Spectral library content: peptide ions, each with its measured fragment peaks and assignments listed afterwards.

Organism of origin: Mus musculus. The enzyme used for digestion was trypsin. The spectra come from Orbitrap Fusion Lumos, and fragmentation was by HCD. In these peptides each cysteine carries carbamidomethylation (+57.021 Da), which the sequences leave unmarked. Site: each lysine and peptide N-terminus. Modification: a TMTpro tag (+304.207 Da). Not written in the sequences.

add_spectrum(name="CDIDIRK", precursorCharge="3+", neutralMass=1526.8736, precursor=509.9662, peakList=[(175.119,0.01),(201.124,0.01),(230.171,0.07),(253.167,0.04),(270.193,0.04,"internal IR"),(288.204,0.16),(304.215,0.02,"y2++"),(305.215,0.10,"tag ion"),(352.244,0.03,"y3-NH3++"),(360.256,0.05),(360.757,1.00,"y3++"),(388.289,0.07),(451.322,0.11,"y1"),(465.247,0.04,"b1"),(474.813,0.11,"y5++"),(491.344,0.02),(518.310,0.02),(539.289,0.01,"b6++"),(546.356,0.02),(548.295,0.09),(548.366,0.03),(560.372,0.07),(562.381,0.05),(563.382,0.11),(564.384,0.13),(565.391,0.16),(580.274,0.22,"b2"),(590.398,0.05,"y2-NH3"),(591.382,0.02),(594.387,0.02),(649.865,0.02),(675.867,0.01),(676.870,0.01),(677.371,0.03),(678.375,0.04),(684.379,0.10),(685.884,0.19),(686.385,0.22),(686.888,0.26),(693.358,0.04,"b3"),(701.385,0.01),(703.482,0.01,"y3-NH3"),(720.509,0.02,"y3"),(791.493,0.01),(792.496,0.02),(793.503,0.03),(807.384,0.02),(808.386,0.48,"b4"),(818.507,0.02,"y4-NH3"),(921.462,0.01,"b5"),(939.459,0.02),(940.465,0.02),(1196.612,0.02),(1198.617,0.01),(1200.628,0.02),(1207.614,0.05),(1211.632,0.03),(1213.635,0.08),(1215.640,0.08),(1217.653,0.12),(1219.648,0.06),(1241.630,0.02),(1243.636,0.02),(1246.651,0.02)])
Reliability: 99%

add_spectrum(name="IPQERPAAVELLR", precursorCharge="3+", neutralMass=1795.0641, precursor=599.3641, peakList=[(102.055,0.06,"imm. E"),(110.071,0.06),(115.087,0.04),(120.081,0.13),(136.076,0.06),(158.092,0.05,"y1-NH3"),(175.119,0.31,"y1"),(178.256,0.14),(178.266,0.12),(210.026,0.04),(226.119,0.07),(230.170,0.12),(271.177,0.05,"y2-NH3"),(305.215,0.14,"tag ion"),(387.209,0.06),(388.287,0.05),(390.304,0.06,"a1"),(401.288,0.12,"y3"),(418.299,0.38,"b1"),(434.256,0.05),(451.320,0.22),(464.781,0.12,"b5++"),(494.236,0.05),(508.341,0.12),(512.816,0.08,"y9++"),(535.265,0.12),(547.839,0.08),(565.365,0.13),(580.360,0.04),(583.359,0.13),(584.352,0.07),(620.337,0.04),(623.369,0.06),(629.397,0.04,"y5"),(633.878,0.08,"b9++"),(643.409,0.05,"b3"),(681.382,0.10,"y12-NH3++"),(684.406,0.04),(689.895,0.23,"y12++"),(698.400,0.37,"b10++"),(711.927,0.06),(712.427,0.09),(719.403,0.05),(740.945,0.04),(746.432,0.04,"b11-NH3++"),(754.943,0.14,"b11++"),(773.419,0.06),(775.471,0.07),(783.963,0.05),(791.421,0.06),(811.479,0.13,"b12++"),(812.469,0.07),(818.473,0.23),(818.973,0.27),(819.978,0.62),(820.479,1.00),(832.972,0.04),(833.470,0.04),(833.979,0.07),(834.480,0.12),(868.527,0.42,"y8"),(890.491,0.04),(1136.639,0.04,"y10-NH3"),(1361.754,0.09,"y12-NH3")])
Reliability: 99%

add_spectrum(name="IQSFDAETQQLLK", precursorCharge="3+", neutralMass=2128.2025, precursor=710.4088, peakList=[(101.071,0.06,"imm. Q"),(102.055,0.06,"imm. E"),(104.107,0.04),(110.071,0.04),(120.081,0.17,"imm. F"),(136.075,0.08),(146.092,0.05),(178.258,0.32),(178.267,0.08),(195.076,0.06),(201.087,0.09,"internal AE"),(213.087,0.09),(230.114,0.21,"internal TQ"),(230.171,0.14),(239.113,0.04),(240.098,0.10),(241.118,0.07),(257.124,0.06,"internal QQ"),(263.102,0.06,"internal FD"),(279.134,0.09),(282.705,0.05,"y2++"),(284.124,0.05),(305.215,0.14,"tag ion"),(316.114,0.04,"internal DAE"),(317.198,0.04),(341.145,0.08),(350.135,0.11,"internal SFD"),(358.172,0.06,"internal TQQ"),(388.287,0.08),(390.303,0.06,"a1"),(394.271,0.05),(399.152,0.04),(418.299,0.37,"b1"),(439.241,0.05),(448.245,0.13),(450.317,0.06),(451.320,0.93,"y1"),(478.192,0.04,"internal QSFD"),(483.764,0.08),(546.357,0.27,"b2"),(548.284,0.04),(563.402,0.04),(564.404,1.00,"y2"),(589.802,0.07),(598.317,0.05),(598.813,0.06),(615.378,0.07,"b3-H2O"),(633.390,0.24,"b3"),(651.205,0.04),(653.832,0.06),(662.327,0.10),(677.488,0.38,"y3"),(726.868,0.06),(752.464,0.05,"a4"),(780.461,0.19,"b4"),(788.521,0.08,"y4-NH3"),(805.547,0.14,"y4"),(895.485,0.60,"b5"),(916.574,0.04,"y5-NH3"),(966.522,0.39,"b6"),(1067.569,0.06,"a7"),(1095.564,0.44,"b7"),(1178.603,0.06,"b8-H2O"),(1196.617,0.12,"b8")])
Reliability: 99%